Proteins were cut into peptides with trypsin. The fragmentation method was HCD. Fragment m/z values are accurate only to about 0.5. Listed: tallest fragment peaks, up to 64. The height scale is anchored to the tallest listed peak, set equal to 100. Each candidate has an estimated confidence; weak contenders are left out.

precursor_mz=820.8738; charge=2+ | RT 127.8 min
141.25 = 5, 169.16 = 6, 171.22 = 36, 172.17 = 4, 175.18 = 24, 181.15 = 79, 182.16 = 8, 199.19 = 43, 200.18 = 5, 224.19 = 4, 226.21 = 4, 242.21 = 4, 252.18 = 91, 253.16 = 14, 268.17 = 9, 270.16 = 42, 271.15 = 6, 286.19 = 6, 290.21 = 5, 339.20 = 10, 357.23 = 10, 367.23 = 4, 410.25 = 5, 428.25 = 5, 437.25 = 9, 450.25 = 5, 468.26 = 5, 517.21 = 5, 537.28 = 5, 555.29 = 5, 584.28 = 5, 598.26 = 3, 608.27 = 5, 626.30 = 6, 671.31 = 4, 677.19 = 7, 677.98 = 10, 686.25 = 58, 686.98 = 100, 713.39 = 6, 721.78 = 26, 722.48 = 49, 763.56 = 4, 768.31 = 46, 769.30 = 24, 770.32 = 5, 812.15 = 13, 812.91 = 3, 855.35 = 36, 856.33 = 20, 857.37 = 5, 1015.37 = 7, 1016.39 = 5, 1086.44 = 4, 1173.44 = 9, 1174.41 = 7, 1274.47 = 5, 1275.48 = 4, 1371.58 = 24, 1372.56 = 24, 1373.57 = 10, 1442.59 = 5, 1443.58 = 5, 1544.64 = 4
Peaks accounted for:
| m/z | ion |
|---|---|
| 175.18 | y1 |
| 290.21 | y2 |
| 437.25 | y3 |
| 584.28 | y4 |
| 671.31 | y5 |
| 768.31 | y6 |
| 855.35 | y7 |
| 428.25 | y7²⁺ |
| 1015.37 | y8 |
| 1086.44 | y9 |
| 1173.44 | y10 |
| 1274.47 | y11 |
| 1371.58 | y12 |
| 686.25 | y12²⁺ |
| 1442.59 | y13 |
| 721.78 | y13²⁺ |
| 199.19 | b2 |
| 270.16 | b3 |
| 367.23 | b4 |
| 468.26 | b5 |
| 555.29 | b6 |
| 626.30 | b7 |
| 181.15 | b2-H2O |
| 252.18 | b3-H2O |
| 450.25 | b5-H2O |
| 537.28 | b6-H2O |
| 608.27 | b7-H2O |
| 171.22 | a2 |
| 242.21 | a3 |
| 339.20 | a4 |
| 598.26 | a7 |
| 812.15 | prec-H2O²⁺ |
| 769.30 | y6 isotope |
| 856.33 | y7 isotope |
| 1016.39 | y8 isotope |
| 1174.41 | y10 isotope |
| 1275.48 | y11 isotope |
| 1372.56 | y12 isotope |
| 1443.58 | y13 isotope |
Peptide call: PTAPTSAC(+57.02)SPSFFDR
ID confidence: 0.99
Chemical formula: C71H105N19O24S
Calculated mass: 1639.7301 Da
Error: +1.8 ppm
Backbone bonds with an ion: 13 of 14
Observed mass: 1639.733 Da
Termini: one end was not made by the enzyme